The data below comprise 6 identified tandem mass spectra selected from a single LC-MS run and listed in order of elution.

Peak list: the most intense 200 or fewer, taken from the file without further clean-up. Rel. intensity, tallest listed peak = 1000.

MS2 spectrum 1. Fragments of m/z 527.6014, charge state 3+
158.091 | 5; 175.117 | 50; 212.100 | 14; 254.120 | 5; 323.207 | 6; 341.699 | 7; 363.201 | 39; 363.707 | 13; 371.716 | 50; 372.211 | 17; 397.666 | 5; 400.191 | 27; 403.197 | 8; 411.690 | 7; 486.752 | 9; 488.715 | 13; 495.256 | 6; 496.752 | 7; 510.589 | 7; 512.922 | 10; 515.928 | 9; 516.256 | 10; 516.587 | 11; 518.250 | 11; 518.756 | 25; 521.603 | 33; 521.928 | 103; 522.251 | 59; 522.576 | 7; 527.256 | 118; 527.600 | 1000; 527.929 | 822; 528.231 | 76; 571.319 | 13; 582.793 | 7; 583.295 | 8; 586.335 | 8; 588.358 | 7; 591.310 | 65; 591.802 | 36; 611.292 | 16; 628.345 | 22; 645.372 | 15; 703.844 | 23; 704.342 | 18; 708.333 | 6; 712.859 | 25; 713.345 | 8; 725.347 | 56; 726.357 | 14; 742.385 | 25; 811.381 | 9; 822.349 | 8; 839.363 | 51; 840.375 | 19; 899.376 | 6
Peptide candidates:
1) (+42.01)-SNRPNNNPGGSLRR [fairly high]
Fragment assignments:
p 3+ 527.600
p-NH3 3+ 521.928
y11 2+ 591.310
b7 839.363
y7 2+ 371.716
y1 175.117
y7-NH3 2+ 363.201
p-H2O 3+ 521.603
b3 400.191
b13 2+ 703.844
y6-NH3 628.345
b13 2+ isotope 704.342
b5 611.292
y6 645.372
internal-PN 212.100
b9-NH3 2+ 488.715
y5-NH3 571.319
a5 583.295
b7-NH3 822.349
y5 588.358
y11-NH3 2+ 582.793
y1-NH3 158.091

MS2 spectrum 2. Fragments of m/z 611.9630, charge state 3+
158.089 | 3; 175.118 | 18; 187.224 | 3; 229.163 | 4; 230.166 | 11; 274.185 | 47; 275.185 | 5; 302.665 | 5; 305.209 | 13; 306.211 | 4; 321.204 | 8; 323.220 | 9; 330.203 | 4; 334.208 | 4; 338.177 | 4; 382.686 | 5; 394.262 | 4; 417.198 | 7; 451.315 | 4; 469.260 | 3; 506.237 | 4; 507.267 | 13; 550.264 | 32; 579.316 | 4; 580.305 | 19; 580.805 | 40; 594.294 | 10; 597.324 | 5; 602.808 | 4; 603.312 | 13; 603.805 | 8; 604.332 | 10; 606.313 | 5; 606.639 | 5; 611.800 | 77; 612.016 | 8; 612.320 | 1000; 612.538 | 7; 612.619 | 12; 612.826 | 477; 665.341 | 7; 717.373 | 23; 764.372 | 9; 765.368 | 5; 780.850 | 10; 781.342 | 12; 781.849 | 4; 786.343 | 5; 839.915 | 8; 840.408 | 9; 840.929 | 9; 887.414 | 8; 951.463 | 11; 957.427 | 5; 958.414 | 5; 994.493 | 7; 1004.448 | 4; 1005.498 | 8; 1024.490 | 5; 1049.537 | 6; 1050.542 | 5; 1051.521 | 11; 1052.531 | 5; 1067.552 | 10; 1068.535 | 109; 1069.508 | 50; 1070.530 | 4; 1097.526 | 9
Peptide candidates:
1) (+304.21)-NANC(+57.02)LATSHDGDVR [fairly high]
Fragment assignments:
y2 274.185
y1 175.118
b12 2+ 780.850
b3 604.332
b4 764.372
b7 1049.537
y9 957.427
b7 isotope 1050.542
y10 1070.530
y1-NH3 158.089

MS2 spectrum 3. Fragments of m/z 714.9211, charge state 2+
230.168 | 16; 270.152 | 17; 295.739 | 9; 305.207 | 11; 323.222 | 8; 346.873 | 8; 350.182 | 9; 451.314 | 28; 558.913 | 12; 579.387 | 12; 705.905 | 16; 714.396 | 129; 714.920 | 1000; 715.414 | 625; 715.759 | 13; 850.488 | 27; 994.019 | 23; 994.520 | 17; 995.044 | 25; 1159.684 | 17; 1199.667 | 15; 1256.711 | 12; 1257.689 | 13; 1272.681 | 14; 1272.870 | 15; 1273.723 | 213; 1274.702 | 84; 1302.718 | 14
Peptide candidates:
1) (+42.01)-ARPLVPSSQK(+304.21) [fairly high]
Fragment assignments:
p 2+ 714.920
y1 451.314
y5 850.488
b2 270.152
y8 1159.684
p-H2O 2+ 705.905
b3-NH3 350.182

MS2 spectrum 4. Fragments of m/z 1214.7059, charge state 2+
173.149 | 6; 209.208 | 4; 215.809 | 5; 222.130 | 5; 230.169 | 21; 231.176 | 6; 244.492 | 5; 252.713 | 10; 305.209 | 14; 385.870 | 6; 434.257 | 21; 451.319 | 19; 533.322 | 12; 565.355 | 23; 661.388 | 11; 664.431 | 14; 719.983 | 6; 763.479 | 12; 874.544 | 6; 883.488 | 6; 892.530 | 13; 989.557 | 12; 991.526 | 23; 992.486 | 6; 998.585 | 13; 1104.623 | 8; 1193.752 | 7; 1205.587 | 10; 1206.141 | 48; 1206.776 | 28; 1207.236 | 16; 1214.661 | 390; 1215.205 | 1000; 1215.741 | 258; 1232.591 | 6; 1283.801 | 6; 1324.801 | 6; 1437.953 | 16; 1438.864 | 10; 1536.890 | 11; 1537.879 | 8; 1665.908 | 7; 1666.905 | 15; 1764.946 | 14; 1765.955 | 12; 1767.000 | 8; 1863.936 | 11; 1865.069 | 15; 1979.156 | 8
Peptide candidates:
1) (+304.21)-EVQTNDLK(+304.21)EVVNK(+304.21) [high]
Fragment assignments:
y2 565.355
b1 434.257
y1 451.319
y7 1437.953
y3 664.431
y5 892.530
b2 533.322
b12 2+ 989.557
b3 661.388
b8 1536.890
b9 1665.908
y5-H2O 874.544

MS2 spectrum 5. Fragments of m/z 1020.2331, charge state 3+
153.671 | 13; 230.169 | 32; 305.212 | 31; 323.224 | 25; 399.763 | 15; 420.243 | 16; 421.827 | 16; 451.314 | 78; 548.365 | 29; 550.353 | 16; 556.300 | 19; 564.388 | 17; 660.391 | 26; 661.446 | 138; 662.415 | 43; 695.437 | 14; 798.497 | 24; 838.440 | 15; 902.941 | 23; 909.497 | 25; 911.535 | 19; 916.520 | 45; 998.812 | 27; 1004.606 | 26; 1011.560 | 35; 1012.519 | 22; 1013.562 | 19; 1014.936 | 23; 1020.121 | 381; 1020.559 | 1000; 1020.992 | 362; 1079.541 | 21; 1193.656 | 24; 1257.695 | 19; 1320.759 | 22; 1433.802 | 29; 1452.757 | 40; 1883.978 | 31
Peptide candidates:
1) (+304.21)-NLQQQYLQINQEITELHPLK(+304.21) [fairly high]
Fragment assignments:
y3 661.446
y1 451.314
b5 916.520
cleaved tag 305.212
b9 1433.802
b3 660.391
y4 798.497
y19 2+ 1320.759
y4 2+ 399.763

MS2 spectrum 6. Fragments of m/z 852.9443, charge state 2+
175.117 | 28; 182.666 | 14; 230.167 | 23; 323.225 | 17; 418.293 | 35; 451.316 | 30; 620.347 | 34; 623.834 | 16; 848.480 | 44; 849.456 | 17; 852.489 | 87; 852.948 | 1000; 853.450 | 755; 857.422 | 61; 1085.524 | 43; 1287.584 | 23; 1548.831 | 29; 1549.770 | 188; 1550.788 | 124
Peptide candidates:
1) (+304.21)-LSDLDYMQFIR [fairly high]
Fragment assignments:
y6 857.422
y8 1085.524
b1 418.293
b3 620.347
y1 175.117
y10 1287.584

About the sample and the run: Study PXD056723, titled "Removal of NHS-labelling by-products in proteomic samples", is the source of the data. Species listed for the study: Homo sapiens and Bos taurus. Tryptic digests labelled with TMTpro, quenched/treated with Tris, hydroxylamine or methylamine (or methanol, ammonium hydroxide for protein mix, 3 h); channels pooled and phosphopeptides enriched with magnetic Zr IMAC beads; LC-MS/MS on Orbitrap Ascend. Sample details: strain: Expi293; material: cell line tryptic peptides; treatment: Tris quench. Protein cleavage by trypsin. Mass spectrometer: Orbitrap Ascend. Fragmentation method: HCD.